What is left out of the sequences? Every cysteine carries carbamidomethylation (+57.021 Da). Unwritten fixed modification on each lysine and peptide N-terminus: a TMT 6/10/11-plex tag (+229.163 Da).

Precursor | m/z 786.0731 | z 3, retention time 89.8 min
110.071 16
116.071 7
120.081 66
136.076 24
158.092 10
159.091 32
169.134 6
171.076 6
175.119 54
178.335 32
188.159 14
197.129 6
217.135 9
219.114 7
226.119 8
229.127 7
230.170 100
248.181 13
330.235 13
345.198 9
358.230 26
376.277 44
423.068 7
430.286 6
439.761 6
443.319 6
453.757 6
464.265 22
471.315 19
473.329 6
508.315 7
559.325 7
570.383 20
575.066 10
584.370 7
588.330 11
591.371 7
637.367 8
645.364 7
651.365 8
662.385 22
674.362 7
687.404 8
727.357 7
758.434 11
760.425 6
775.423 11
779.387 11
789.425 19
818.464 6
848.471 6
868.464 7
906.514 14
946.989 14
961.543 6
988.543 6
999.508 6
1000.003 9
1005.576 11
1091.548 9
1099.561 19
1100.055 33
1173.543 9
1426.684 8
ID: QIVWNGPVGVFEWEAFAR with a sodium ion in place of a proton (+21.982 Da) (unlocalised)
Reliability: 40%
Also possible: none found
Neutral mass: 2355.197 Da
Explained peaks: 175.119 [y1], 464.265 [y4], 779.387 [y6], 1000.003 [y17²⁺], 358.230 [b1], 471.315 [b2], 570.383 [b3], 158.092 [y1-NH3], 229.127 [y2-NH3], 330.235 [a1], 443.319 [a2], 120.081 [imm F], 159.091 [imm W], 230.170 [whole tag]

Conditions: Sample from Homo sapiens. The study screens proteins in lower extremity arteries from patients with type 2 diabetes and from non-diabetic controls to find therapeutic targets for diabetic vascular complications. Three diabetic and three control artery samples, obtained at amputation, were labelled with a 6-plex TMT and measured together in repeated injections. The sample: material: lower extremity artery. Cleavage enzyme: trypsin. How were the spectra acquired? On TripleTOF 5600, using HCD.